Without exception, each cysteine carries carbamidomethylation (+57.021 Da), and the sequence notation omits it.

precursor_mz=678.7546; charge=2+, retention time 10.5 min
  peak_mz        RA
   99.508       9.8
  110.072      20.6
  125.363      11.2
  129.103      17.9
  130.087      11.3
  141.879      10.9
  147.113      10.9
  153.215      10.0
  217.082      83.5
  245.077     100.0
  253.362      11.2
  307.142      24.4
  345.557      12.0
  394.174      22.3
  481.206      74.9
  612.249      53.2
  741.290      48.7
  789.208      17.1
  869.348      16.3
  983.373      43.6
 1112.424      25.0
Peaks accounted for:
147.11  y1+ +K
307.14  y2+ +C
394.17  y3+ +S
481.21  y4+ +S
612.25  y5+ +M
741.29  y6+ +E
869.35  y7+ +Q
1112.42  y9+ +EN
245.08  b2+ +DE
129.10  y1-H2O+
130.09  y1-NH3+
217.08  a2+
What it could be:
1) DEENQEMSSCK [99%]
PTMs: only the fixed ones
Precursor error: -1.7 ppm
Protein: Nibrin (NBN, O60934)
Location: 469-479
Protein's organism: Homo sapiens
Measured neutral mass: 1355.495 Da

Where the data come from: Sample: Homo sapiens. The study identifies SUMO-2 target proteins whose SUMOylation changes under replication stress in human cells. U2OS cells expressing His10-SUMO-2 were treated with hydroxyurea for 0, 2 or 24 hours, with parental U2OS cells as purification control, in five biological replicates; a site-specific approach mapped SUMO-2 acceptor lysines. Experimental condition: strain: U2OS; treatment: hydroxyurea; time: 24 h; extract: His10-SUMO-2 conjugate purification (denaturing). The proteins were cleaved with trypsin. Precursor fragmentation: HCD.